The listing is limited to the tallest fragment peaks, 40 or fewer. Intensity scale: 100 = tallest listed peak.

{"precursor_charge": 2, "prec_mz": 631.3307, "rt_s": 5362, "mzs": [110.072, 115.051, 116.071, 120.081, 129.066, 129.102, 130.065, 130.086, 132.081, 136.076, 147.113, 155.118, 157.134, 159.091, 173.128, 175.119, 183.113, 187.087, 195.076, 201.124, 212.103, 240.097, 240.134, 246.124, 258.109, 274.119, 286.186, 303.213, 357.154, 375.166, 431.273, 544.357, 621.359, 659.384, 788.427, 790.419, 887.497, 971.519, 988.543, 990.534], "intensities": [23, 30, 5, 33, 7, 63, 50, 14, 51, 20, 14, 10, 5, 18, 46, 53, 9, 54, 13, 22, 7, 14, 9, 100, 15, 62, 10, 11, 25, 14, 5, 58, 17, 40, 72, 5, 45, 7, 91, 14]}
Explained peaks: a2 = 246.124 | y8 = 988.543 | y6 = 788.427 | b2 = 274.119 | y4 = 544.357 | y1 = 175.119 | internal TV-28 = 173.128 | y7 = 887.497 | y5 = 659.384 | b3-18 = 357.154 | internal TV = 201.124 | W immonium = 159.091 | b3 = 375.166 | y2 = 303.213 | y2-17 = 286.186 | internal TV-18 = 183.113 | y8-17 = 971.519 | y3 = 431.273
Matches:
1. SWTVEDLQKR - 99%
PTMs: none; Formula: C55H88N16O18; Theoretical neutral mass: 1260.6463 Da; Share of listed intensity explained: 59%; Protein match: Serine/threonine-protein kinase 4 (STK4, Q13043); Location: 438-447; Protein's organism: Homo sapiens; Observed mass: 1260.647 Da; Stretches of unproven order: S1-W2

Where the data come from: The biological material was derived from Homo sapiens. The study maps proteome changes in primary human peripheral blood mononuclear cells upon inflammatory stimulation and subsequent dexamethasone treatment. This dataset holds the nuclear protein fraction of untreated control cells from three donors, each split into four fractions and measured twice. Sample conditions: material: peripheral blood mononuclear cells; treatment: untreated control; extract: nuclear proteins; method: Q Exactive LC-MS/MS. Proteins were subjected to digestion with trypsin. Fragmentation | HCD.